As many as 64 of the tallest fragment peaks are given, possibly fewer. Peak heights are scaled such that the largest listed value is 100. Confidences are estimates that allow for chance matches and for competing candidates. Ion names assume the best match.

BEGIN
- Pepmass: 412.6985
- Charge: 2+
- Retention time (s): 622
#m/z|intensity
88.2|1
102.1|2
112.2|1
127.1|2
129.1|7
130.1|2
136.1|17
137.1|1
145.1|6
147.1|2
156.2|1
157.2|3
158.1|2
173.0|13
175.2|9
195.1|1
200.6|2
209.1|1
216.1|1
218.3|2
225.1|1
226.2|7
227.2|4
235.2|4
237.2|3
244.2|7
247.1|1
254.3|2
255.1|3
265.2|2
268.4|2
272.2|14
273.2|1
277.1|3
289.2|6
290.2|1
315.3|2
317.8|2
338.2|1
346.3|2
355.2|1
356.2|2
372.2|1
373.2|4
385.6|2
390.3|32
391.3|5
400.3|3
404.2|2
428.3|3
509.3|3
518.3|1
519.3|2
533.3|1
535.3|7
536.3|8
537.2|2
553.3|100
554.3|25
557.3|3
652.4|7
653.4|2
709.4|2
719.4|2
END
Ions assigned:
| m/z | ion |
|---|---|
| 553.3 | y4 |
| 390.3 | y3 |
| 554.3 | y4 iso1 |
| 136.1 | immonium Y |
| 272.2 | b3 |
| 173.0 | b2 |
| 175.2 | y1 |
| 536.3 | b5 |
| 535.3 | y4-H2O |
| 244.2 | a3 |
| 652.4 | y5 |
| 289.2 | y2 |
| 145.1 | a2 |
| 391.3 | y3 iso1 |
| 373.2 | y3-NH3 |
| 157.2 | y1-H2O |
| 653.4 | y5 iso1 |
| 537.2 | b5 iso1 |
Proposed peptides:
1. DGVYTNR - secure
Mods: none
Theoretical neutral mass: 823.3824 Da
Precursor mass error: +0.0 ppm
Cleavages seen: 5 of 6
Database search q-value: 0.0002
Source protein: DUF4340 domain-containing protein (Ccel_0298, B8I5A5)
Position in protein: 438-444
Species: Ruminiclostridium cellulolyticum
Precursor neutral mass: 823.382 Da

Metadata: Sample conditions: organism: Ruminiclostridium cellulolyticum + Desulfovibrio vulgaris + Methanospirillum hungatei + Methanosaeta concilii; strain: H10 + Hildenborough + JF-1 + GP6; material: cells (quad-culture cell pellet); medium: modified VM medium with 10 g/L cellulose. Cleaved with trypsin. How were the spectra acquired? On LTQ Orbitrap Elite, using HCD. Fragments were measured at unit resolution, so match them within 0.5 m/z.